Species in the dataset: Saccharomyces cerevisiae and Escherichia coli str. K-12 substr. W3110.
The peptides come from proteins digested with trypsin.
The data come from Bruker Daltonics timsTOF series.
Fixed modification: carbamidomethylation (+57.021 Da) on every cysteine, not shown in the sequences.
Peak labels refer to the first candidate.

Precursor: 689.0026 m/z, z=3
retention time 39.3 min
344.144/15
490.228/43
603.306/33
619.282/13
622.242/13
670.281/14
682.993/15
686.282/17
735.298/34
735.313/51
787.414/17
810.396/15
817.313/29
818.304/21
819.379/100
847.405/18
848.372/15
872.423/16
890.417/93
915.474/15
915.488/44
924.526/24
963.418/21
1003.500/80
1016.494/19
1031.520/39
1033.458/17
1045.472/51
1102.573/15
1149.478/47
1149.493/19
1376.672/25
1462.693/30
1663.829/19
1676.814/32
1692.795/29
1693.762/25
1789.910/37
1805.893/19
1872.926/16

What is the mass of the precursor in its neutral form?
Applying (m/z − 1.00728) × 3 yields 2063.986 Da.

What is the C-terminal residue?
Arginine, i.e. R.

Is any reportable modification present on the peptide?
Yes, namely oxidation on M2.

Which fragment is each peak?
490.228 [y4], 603.306 [y5], 819.379 [y7], 890.417 [y8], 1003.500 [y9], 1102.573 [y10], 810.396 [y14²⁺], 1676.814 [y15], 1789.910 [y16], 963.418 [b8], 1462.693 [b13], 872.423 [y8-H2O], 1872.926 [y17-CH4SO], 686.282 [b6-H2O], 817.313 [b7-H2O], 818.304 [b7-NH3], 1045.472 [b9-NH3], 682.993 [p-H2O³⁺]

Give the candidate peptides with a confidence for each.
QM[Oxidation]LGEEMKVIASELGEER (90%) or QMLGEEM[Oxidation]KVIASELGEER (10%)
The peaks do not settle the modification site.

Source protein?
Malate synthase A (aceB, P08997, Escherichia coli), residues 481 to 498.

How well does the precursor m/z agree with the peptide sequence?
Expected m/z 689.0029; deviation -0.4 ppm.

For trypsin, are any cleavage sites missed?
It contains 1, located after K8.